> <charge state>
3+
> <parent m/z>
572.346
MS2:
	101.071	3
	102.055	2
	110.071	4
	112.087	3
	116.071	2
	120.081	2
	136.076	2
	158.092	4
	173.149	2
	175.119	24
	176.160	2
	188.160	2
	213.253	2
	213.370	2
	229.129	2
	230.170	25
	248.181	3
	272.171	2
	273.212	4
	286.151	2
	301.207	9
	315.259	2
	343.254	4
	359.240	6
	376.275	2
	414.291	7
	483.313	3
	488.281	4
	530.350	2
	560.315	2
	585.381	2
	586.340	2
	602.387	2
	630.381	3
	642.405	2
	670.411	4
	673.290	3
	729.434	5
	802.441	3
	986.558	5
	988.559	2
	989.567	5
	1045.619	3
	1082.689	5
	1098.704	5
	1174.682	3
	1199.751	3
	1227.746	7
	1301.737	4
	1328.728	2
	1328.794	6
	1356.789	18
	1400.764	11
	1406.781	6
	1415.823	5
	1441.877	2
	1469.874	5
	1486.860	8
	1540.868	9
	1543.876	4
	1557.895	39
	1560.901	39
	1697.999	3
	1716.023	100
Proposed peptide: [+229.1629]-ALQQAK[+229.1629]EELAR
Match probability: 0.99
Mods: a TMT 6/10/11-plex tag on the N-terminus and a TMT 6/10/11-plex tag on K6; Chemical formula: C69[13C]8H133N19[15N]2O22; Theoretical neutral mass: 1714.0143 Da; Cleavages seen: 8 of 10; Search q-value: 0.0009; Measured neutral mass: 1714.016 Da; Cleavage: one end was not made by the enzyme; Order taken from the database: A5-K6
Peak assignments: imm(Q) 101.071, imm(E) 102.055, imm(R-NH3) 112.087, y1-NH3 158.092, y1 175.119, y2-NH3 229.129, tag ion 230.170, a1 273.212, b1 301.207, y3 359.240, b2 414.291, y4 488.281, b4 670.411, int K[+229.1629]EEL 729.434, y7 1045.619, b6 1098.704, a7 1199.751, b7 1227.746, y9 1301.737, a8 1328.794, b8 1356.789, a9 1441.877, b9 1469.874

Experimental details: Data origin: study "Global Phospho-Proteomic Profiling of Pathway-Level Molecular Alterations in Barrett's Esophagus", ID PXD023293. In terms of species, the sample is from Homo sapiens. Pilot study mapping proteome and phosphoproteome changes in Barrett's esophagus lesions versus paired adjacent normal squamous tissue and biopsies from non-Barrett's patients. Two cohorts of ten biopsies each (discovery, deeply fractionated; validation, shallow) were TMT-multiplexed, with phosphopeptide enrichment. Recorded for this sample: material: esophageal biopsy; multiplexed: Barrett's esophagus, paired adjacent normal and non-Barrett's control biopsies. The digestion used trypsin. Instrument of acquisition: Q Exactive HF-X. Fragment m/z values are singly charged equivalents where a charge could be assigned, and as recorded otherwise.